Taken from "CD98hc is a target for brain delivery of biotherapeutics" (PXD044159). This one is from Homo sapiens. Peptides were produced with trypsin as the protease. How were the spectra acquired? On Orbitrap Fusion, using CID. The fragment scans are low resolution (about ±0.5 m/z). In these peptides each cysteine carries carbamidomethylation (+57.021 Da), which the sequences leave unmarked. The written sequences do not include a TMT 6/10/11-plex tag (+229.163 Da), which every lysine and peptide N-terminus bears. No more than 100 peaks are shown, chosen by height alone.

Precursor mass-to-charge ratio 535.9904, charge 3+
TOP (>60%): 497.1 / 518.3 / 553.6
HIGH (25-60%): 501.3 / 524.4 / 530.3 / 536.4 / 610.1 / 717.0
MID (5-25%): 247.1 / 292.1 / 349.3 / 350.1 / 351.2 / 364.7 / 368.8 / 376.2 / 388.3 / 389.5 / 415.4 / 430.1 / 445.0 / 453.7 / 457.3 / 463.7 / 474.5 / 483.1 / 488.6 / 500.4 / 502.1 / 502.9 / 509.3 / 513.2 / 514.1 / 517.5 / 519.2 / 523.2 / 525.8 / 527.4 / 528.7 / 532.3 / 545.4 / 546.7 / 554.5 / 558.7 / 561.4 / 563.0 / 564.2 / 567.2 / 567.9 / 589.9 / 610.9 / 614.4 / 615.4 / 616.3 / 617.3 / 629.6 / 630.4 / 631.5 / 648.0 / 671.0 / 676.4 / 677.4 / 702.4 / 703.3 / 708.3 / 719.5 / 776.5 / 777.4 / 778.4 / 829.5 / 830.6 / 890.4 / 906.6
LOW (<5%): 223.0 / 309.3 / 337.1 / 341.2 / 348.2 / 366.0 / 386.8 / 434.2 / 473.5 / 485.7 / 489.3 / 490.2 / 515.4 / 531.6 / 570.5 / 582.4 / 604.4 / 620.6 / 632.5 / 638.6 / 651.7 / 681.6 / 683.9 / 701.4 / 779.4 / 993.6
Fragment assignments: 388.3 is y3, 415.4 is b6++, 497.1 is b7++, 501.3 is y4, 502.1 is y4 isotope, 530.3 is precursor-H2O+++, 545.4 is y9++, 553.6 is b8++, 610.1 is b9++, 614.4 is y5, 630.4 is b4, 701.4 is b5, 777.4 is y6, 829.5 is b6
Peptide matches: {"SISLAQYLINVR": "confident"}
Precursor error: +2.5 ppm
Matched intensity: 33%
Backbone bonds with an ion: 7 of 11
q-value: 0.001
Protein's organism: Homo sapiens
Precursor neutral mass: 1604.949 Da
Termini: one end was not made by the enzyme